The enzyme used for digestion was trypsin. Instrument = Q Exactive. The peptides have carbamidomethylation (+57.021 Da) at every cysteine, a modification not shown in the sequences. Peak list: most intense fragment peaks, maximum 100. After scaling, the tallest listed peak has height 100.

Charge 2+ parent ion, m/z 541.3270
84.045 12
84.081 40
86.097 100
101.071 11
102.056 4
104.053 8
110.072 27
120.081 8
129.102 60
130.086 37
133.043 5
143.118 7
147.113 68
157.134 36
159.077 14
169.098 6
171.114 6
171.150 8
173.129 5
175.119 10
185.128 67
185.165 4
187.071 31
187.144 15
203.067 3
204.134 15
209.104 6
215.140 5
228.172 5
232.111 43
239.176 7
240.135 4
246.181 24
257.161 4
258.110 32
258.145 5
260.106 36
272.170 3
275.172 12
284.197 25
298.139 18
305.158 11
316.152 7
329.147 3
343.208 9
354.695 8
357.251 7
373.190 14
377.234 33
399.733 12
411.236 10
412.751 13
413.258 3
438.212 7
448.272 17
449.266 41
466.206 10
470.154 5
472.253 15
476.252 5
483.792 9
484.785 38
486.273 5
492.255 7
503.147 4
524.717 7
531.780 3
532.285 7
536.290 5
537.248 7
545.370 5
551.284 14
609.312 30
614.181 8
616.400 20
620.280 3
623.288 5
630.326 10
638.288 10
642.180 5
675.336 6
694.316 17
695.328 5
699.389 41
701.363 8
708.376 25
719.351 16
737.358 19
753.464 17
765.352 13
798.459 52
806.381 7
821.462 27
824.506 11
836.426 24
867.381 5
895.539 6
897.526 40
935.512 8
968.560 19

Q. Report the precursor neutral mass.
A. 1080.639 Da = 2 × (m/z − 1.00728).

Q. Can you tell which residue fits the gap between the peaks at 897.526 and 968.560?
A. gap=71.034; residue=alanine (A); residue mass=71.037

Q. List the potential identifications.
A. IAVVGRPNAGK
Probability correct: 0.99
Competing matches: n/a

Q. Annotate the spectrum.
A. {"147.113": "y1", "204.134": "y2", "275.172": "y3", "699.389": "y7", "798.459": "y8", "399.733": "y8²⁺", "897.526": "y9", "449.266": "y9²⁺", "968.560": "y10", "484.785": "y10²⁺", "185.128": "b2", "284.197": "b3", "129.102": "y1-H2O", "130.086": "y1-NH3", "257.161": "y3-H2O", "258.145": "y3-NH3", "157.134": "a2", "84.081": "K-NH3 immonium", "86.097": "L/I immonium"}
Another precursor seems to contribute: CVIVHEAPR [z=2] - y1 175.119, b2 260.106, y2 272.170, y3 343.208, b3 373.190, y4 472.253, y5 609.312, y6 708.376, y7 821.462